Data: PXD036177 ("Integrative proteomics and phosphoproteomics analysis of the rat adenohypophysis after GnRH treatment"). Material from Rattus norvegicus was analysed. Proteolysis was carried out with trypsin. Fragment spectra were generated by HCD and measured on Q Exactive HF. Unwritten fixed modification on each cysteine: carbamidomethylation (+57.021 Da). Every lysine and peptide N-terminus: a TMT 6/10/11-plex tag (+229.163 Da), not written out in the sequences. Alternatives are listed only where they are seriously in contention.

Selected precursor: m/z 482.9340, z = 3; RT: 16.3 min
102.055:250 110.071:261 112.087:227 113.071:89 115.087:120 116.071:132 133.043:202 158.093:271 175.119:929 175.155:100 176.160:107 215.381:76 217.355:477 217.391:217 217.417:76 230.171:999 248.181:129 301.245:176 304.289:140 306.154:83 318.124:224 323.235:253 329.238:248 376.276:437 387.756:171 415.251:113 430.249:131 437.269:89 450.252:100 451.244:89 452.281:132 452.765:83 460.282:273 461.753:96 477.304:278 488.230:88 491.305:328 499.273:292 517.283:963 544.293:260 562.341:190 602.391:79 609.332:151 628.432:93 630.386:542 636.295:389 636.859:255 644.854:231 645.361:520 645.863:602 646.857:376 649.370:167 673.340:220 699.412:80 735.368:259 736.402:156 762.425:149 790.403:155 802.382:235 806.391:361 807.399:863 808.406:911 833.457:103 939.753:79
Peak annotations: 102.055 immonium E, 230.171 whole tag, 376.276 y1, 430.249 b2, 491.305 y2, 499.273 b3-H2O, 517.283 b3, 562.341 y3, 649.370 y4, 736.402 y5, 833.457 y6
Candidate peptides:
#1 EASPPSSADK 0.99
Elemental formula: C56[13C]8H105N13[15N]2O22; Calculated mass: 1445.7768 Da; Precursor mass error: +2.3 ppm; Backbone bonds with an ion: 8 of 9; Organism: Rattus norvegicus; Order not fixed by the main ion series: E1-A2